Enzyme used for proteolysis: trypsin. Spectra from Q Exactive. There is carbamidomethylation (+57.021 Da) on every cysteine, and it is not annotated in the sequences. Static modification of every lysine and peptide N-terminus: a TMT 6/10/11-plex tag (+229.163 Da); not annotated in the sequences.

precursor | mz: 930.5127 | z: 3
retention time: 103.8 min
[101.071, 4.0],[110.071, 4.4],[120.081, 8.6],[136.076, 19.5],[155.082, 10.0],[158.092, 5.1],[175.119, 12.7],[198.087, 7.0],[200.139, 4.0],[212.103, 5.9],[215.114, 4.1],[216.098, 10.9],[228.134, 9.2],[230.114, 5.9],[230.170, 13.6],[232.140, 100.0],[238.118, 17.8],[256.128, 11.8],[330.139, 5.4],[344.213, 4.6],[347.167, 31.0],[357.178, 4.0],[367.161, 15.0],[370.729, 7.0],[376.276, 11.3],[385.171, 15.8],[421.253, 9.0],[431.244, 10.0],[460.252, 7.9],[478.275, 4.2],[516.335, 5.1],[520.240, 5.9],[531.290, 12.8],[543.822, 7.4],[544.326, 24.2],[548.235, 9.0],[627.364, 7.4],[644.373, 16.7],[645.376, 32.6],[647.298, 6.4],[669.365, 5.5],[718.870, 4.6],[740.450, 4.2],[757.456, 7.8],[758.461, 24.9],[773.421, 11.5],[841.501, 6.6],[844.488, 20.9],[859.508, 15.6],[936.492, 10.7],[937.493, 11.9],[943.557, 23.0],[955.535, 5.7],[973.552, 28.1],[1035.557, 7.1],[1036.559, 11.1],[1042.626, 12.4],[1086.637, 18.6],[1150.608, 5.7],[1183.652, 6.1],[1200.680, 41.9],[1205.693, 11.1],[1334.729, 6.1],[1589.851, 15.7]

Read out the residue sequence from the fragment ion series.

The neutral mass calculated from the precursor m/z 930.5127 and charge 3+ is 2788.516 Da.

y series (read from the C-terminus; start 19.018, water plus a proton):
y1 175.119: +156.101 = R
y2 232.140: +57.021 = G
y3 347.167: +115.027 = possibly D
y4 460.252: +113.085 = L/I
y5 531.290: +71.038 = A
y6 644.373: +113.083 = L/I
y7 757.456: +113.083 = L/I
y8 844.488: +87.032 = S
y9 943.557: +99.069 = V
y10 1042.626: +99.069 = V
y11 1205.693: +163.067 = Y
y12 1334.729: +129.036 = E
y 1589.851: +255.122 = an unassigned stretch
From: last y ion; to: whole peptide (MH+); difference: 1199.67 = an unassigned stretch

From a start of one proton (1.007), the b ions read from the N-terminal end:
b1 344.213: +343.206 = N with the terminal +229.16
b2 431.244: +87.031 = S
b3 544.326: +113.082 = L/I
b4 645.376: +101.050 = T
b5 758.461: +113.085 = L/I
b6 859.508: +101.047 = T
b7 973.552: +114.044 = N
b8 1086.637: +113.085 = L/I
b9 1200.680: +114.043 = N

Partial sequence: NSLTLTNLN(255.122 Da)EYVVSLLAL(115.027 Da)GR. L is written for L/I.

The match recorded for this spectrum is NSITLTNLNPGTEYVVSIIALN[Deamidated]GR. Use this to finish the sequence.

The gap of 255.122 is PGT, calculated 255.122.
The gap of 115.027 is N[Deamidated], calculated 115.027.
The peptide's calculated mass is 2788.517 Da.

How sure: very strong, 99%
Peaks accounted for: 232.140: y2, 1200.680: b9, 645.376: b4, 347.167: y3, 973.552: b7, 758.461: b5, 544.326: b3, 943.557: y9, 844.488: y8, 136.076: Imm-Y, 1086.637: b8, 238.118: internal PGT-H2O, 644.373: y6, 385.171: internal PGTE, 1589.851: y15, 859.508: b6, 230.170: whole tag, 531.290: y5, 175.119: y1, 1042.626: y10, 256.128: internal PGT, 1205.693: y11, 216.098: internal TN, 155.082: internal PG, 431.244: b2, 228.134: internal NL, 548.235: internal PGTEY, 460.252: y4, 757.456: y7, 627.364: b4-H2O, 198.087: internal TN-H2O, 841.501: b6-H2O, 1334.729: y12, 1183.652: b9-NH3, 212.103: internal NP, 955.535: b7-H2O, 330.139: y3-NH3, 158.092: y1-NH3, 516.335: a3, 344.213: b1, 740.450: b5-H2O, 215.114: y2-NH3, 200.139: internal NL-CO, 357.178: internal ALN[Deamidated]G